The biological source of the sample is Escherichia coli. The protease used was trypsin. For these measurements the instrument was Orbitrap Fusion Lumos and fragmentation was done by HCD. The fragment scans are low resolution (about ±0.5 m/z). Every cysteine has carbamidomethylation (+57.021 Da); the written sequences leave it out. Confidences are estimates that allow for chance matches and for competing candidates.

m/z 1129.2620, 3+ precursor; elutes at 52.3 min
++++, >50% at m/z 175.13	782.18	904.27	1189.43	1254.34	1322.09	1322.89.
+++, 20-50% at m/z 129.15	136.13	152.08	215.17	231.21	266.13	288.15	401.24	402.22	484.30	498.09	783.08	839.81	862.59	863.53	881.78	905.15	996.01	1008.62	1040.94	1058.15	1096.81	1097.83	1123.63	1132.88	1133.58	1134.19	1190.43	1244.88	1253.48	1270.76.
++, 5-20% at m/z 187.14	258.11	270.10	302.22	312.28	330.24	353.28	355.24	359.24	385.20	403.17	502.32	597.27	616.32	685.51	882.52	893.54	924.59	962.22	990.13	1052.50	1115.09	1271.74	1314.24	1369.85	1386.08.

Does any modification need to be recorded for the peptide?
No.

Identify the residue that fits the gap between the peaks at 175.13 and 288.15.
Delta = 113.02; match: leucine or isoleucine (L/I) (residue mass 113.08).

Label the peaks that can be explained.
175.13 y1 +R, 288.15 y2 +L, 1052.50 y8, 904.27 y14^2, 962.22 y15^2 +D, 1040.94 y17^2 +TG, 1097.83 y18^2 +L, 1132.88 y19^2 +A, 1189.43 y20^2 +L, 1253.48 y21^2 +Q, 1322.09 y22^2 +H, 1386.08 y23^2 +K, 924.59 y23^3, 1058.15 y27^3, 215.17 b2 +VD, 502.32 b5 +ADT, 1008.62 b9, 484.30 b5-H2O, 862.59 b8-H2O, 187.14 a2, 258.11 a3, 401.24 y3 or b4, 597.27 b6-H2O or b11^2, 996.01 b26^3 or y25^3, 1123.63 precursor-H2O^3

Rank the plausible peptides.
VDADTLKHQLALTGDEDRLELEWHQALLR (confidence 85%)